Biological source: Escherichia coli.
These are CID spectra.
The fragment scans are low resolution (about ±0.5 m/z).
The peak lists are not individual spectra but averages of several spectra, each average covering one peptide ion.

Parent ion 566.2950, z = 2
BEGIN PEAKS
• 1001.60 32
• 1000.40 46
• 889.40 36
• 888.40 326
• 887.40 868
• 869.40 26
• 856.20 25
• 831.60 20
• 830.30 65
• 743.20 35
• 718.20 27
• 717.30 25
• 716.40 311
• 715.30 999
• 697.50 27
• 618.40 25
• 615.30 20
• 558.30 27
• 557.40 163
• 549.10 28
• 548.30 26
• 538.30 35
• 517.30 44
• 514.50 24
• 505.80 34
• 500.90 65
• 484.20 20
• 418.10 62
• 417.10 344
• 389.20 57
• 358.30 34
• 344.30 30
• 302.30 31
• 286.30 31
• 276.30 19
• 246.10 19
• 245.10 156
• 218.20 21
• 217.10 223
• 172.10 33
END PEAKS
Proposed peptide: MIGDPTGALTR, probability 99%
Formula: C47H82N14O16S | Organism: Escherichia coli
Assignments:
y2	276.30
y5	517.30
y6	618.40
y7	715.30
y7++	358.30
y8	830.30
y9	887.40
y10	1000.40
y10++	500.90
b2	245.10
b4	417.10
b6	615.30
b8	743.20
b9	856.20
y9-H2O	869.40
a2	217.10
parent-H2O++	557.40
b4 isotope	418.10
y7 isotope	716.40
y9 isotope	888.40
y10 isotope	1001.60